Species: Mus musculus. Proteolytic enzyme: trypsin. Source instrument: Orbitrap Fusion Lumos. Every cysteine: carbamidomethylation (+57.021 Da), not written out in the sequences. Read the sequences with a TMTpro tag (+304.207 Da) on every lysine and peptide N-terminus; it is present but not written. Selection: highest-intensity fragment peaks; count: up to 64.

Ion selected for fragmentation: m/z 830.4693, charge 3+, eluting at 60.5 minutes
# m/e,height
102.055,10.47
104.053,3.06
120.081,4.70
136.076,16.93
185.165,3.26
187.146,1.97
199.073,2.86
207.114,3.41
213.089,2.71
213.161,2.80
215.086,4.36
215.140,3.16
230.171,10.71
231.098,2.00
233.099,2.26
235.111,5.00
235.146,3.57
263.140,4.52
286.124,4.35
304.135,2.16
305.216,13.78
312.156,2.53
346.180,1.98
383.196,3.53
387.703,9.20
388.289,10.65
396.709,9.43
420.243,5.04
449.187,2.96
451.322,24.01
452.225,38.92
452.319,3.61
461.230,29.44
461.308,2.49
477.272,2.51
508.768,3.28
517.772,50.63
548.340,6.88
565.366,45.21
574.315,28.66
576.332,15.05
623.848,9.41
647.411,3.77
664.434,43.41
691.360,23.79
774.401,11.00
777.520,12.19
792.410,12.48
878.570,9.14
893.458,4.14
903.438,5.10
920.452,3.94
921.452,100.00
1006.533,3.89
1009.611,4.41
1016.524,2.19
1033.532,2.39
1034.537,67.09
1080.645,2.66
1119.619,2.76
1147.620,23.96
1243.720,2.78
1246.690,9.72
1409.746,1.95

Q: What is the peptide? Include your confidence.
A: {"DGVDTELLVYAMTLVNK": "99%"}

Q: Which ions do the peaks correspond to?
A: imm. E 102.055 | imm. M 104.053 | imm. Y 136.076 | internal LV-CO 185.165 | internal TL-CO 187.146 | internal YA-CO 207.114 | internal TE-H2O 213.089 | internal LV 213.161 | internal MT-H2O 215.086 | internal TL 215.140 | internal TE 231.098 | internal MT 233.099 | internal YA 235.111 | internal VY-CO 235.146 | internal VY 263.140 | internal AMT-H2O 286.124 | internal AMT 304.135 | cleaved tag 305.216 | internal MTL 346.180 | b1 420.243 | y1 451.322 | a3 548.340 | y2 565.366 | b3 576.332 | y3-NH3 647.411 | y3 664.434 | b4 691.360 | b5-H2O 774.401 | y4 777.520 | b5 792.410 | y5 878.570 | a6 893.458 | b6-H2O 903.438 | b6 921.452 | y6 1009.611 | b7-H2O 1016.524 | b7 1034.537 | y7 1080.645 | b8 1147.620 | y8 1243.720 | b9 1246.690 | b10 1409.746

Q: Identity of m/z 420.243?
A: Assignment for m/z 420.243: b1, i.e. the first residue (D), charge 1+.

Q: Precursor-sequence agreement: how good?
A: With a calculated m/z of 830.4654, the error comes to +4.7 ppm.

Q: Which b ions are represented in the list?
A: b1, b3, b4, b5, b6, b7, b8, b9 and b10.

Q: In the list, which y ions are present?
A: y1, y2, y3, y4, y5, y6, y7 and y8.